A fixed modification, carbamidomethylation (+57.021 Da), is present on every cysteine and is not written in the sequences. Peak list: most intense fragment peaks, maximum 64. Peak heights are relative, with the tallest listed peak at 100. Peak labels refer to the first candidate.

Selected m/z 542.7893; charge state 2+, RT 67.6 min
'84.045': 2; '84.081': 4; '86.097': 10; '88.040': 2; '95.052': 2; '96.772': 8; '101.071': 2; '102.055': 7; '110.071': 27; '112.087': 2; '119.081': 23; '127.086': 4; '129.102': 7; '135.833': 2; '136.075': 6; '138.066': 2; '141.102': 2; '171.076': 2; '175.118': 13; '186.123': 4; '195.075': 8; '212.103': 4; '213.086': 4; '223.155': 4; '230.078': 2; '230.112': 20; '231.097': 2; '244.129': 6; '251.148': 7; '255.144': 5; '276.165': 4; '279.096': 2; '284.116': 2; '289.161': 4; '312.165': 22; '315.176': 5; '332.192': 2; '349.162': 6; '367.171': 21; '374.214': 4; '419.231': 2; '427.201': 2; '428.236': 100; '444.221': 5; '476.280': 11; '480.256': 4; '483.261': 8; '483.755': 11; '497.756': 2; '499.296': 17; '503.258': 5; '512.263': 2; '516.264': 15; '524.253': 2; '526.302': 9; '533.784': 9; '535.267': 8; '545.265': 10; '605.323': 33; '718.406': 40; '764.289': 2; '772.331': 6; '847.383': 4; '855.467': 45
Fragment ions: 175.118 [y(1)], 276.165 [y(2)], 476.280 [y(4)], 605.323 [y(5)], 718.406 [y(6)], 855.467 [y(7)], 428.236 [y(7) 2+], 230.112 [b(2)], 367.171 [b(3)], 480.256 [b(4)], 419.231 [y(7)-H2O 2+], 483.261 [y(8)-H2O 2+], 483.755 [y(8)-NH3 2+], 212.103 [b(2)-H2O], 213.086 [b(2)-NH3], 349.162 [b(3)-H2O], 533.784 [precursor-H2O 2+], 223.155 [int HL-CO], 251.148 [int HL], 84.045 [E-H2O immonium], 86.097 [L/I immonium], 101.071 [Q immonium], 102.055 [E immonium], 110.071 [H immonium], 112.087 [R-NH3 immonium]
Possible sequences:
  TQHLESITR [99%]
Modified residues: none
Chemical formula: C45H77N15O16
Error: -3.0 ppm
Intensity explained: 65%
Backbone bonds with an ion: 6 of 8
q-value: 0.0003
Order not fixed by the main ion series: T1-Q2, S6-I7

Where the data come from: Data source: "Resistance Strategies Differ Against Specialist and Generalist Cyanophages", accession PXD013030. Sample conditions: organism: Synechococcus; treatment: cyanophage infection. Proteins were subjected to digestion with trypsin. Fragmentation by HCD; spectra measured on Q Exactive.